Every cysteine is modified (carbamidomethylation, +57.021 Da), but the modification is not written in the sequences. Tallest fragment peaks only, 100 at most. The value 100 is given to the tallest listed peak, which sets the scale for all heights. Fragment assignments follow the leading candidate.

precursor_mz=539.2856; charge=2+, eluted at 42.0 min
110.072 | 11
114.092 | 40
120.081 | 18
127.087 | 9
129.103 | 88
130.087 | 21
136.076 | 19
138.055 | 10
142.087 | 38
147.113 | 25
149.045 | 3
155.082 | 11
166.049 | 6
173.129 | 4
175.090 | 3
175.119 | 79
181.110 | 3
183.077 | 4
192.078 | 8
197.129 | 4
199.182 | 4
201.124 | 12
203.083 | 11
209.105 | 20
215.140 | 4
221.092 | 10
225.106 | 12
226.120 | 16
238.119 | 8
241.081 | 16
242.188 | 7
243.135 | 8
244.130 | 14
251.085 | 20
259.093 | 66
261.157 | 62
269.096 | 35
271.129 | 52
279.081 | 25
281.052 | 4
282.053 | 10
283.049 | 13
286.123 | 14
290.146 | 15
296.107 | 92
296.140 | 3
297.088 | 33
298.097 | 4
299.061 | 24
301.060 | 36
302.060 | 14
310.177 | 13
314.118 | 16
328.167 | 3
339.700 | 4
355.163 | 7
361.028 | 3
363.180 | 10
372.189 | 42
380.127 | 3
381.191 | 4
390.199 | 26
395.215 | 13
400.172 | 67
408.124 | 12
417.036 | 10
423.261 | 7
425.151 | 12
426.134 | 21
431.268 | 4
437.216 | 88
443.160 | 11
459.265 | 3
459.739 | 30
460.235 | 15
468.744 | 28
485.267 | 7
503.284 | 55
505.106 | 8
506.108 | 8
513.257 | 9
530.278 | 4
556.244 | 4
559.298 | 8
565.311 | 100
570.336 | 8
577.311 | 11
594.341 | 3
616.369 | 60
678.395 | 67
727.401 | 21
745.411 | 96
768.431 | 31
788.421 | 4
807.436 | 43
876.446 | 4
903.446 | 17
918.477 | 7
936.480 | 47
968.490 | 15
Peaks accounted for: y1 (175.119), y2 (290.146), y3 (437.216), y4 (565.311), y5 (678.395), y5++ (339.700), y6 (807.436), y7 (936.480), y7++ (468.744), b1 (142.087), b2 (271.129), b3 (400.172), b4 (513.257), b6 (788.421), b7 (903.446), y6-H2O++ (395.215), y7-H2O (918.477), y7-H2O++ (459.739), y7-NH3++ (460.235), a1 (114.092), a2 (243.135), precursor-H2O++ (530.278), Imm-F (120.081)
Interpretation: [+42.0106]-VEELKFDR
Assignment confidence: very high, 99%
Formula: C48H76N12O16 | Calculated mass: 1076.5502 Da | Mass error: +6.0 ppm | Bonds covered: 7 of 7

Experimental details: The sample was sourced from Homo sapiens. Protein digestion was performed with trypsin. The peptide ions were fragmented by HCD.